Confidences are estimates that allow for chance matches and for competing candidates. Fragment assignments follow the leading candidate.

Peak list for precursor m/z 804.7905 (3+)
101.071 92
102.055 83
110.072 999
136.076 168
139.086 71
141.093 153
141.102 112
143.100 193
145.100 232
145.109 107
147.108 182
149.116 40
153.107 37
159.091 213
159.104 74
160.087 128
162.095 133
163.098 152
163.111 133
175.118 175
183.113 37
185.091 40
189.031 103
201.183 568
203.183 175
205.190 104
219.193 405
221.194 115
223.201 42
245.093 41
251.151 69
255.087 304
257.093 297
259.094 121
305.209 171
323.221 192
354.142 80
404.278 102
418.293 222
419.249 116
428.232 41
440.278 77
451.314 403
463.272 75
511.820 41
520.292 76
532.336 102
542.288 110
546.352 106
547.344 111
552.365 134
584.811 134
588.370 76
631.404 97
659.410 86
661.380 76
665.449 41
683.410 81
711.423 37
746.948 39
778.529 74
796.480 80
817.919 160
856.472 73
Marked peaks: 451.31 y1 +K(+304.21) | 552.37 y2 +T | 665.45 y3 +I | 778.53 y4 +I | 418.29 b1 +(+304.21)-L | 546.35 b2 +Q | 683.41 b3 +H | 463.27 b5++ +LE | 520.29 b6++ +N | 584.81 b7++ +E | 817.92 b11++ | 856.47 y12-H2O++ | 101.07 Imm-Q | 102.06 Imm-E | 110.07 Imm-H | 305.21 cleaved tag
Likeliest peptide: (+304.21)-LQHLENELTHDIITK(+304.21)
Estimated probability: 0.99
Elemental formula: C93[13C]14H178N28[15N]2O32; Calculated mass: 2411.3634 Da; Bonds covered: 10 of 14; Neutral mass: 2411.350 Da; Order not shown by the fragments: L4-E5, L8-D11

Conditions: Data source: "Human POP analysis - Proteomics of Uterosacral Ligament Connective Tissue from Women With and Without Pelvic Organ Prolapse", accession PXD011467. The origin of the sample is Homo sapiens. The study looks for proteins that differ in uterosacral ligament connective tissue between women with pelvic organ prolapse and control women. Tissue from four prolapse patients and four controls was labelled with iTRAQ, and the labelled samples were pooled and analysed together; candidates were checked by western blot. Recorded for this sample: material: uterosacral ligament connective tissue. Proteins were digested with trypsin. The instrument in this experiment was Q Exactive.